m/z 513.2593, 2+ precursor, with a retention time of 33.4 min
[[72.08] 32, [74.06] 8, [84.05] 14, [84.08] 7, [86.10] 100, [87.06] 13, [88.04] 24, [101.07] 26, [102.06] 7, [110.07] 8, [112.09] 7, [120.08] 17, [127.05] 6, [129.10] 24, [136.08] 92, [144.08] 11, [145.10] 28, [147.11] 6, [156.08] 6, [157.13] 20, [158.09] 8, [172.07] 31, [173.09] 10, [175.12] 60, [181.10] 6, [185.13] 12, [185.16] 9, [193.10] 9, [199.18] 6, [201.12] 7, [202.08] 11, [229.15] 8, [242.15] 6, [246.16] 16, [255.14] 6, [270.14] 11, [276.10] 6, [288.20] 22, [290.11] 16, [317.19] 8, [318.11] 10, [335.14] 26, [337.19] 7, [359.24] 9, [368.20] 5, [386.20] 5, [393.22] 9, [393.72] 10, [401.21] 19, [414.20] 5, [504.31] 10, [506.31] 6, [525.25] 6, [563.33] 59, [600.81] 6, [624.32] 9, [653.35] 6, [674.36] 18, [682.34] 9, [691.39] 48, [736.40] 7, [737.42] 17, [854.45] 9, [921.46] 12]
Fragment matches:
175.12  y1
246.16  y2
359.24  y3
506.31  y4
563.33  y5
691.39  y6
854.45  y7
172.07  b2
335.14  b3
158.09  y1-NH3
674.36  y6-NH3
318.11  b3-NH3
87.06  a1
144.08  a2
157.13  IA-CO internal
185.13  IA internal
84.05  imm. Q-NH3
86.10  imm. L/I
101.07  imm. Q
112.09  imm. R-NH3
120.08  imm. F
136.08  imm. Y
Candidate: NGYQGFIAR
Conf.: fairly confident
PTMs: none
Elemental formula: C46H68N14O13
Precursor mass error: -4.9 ppm
Species: Frankia alni
Precursor neutral mass: 1024.504 Da
Order not fixed by the main ion series: N1-G2

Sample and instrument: Biological source: Frankia alni ACN14a. Sample details: strain: ACN14a. For digestion, trypsin was used. Instrument = Q Exactive.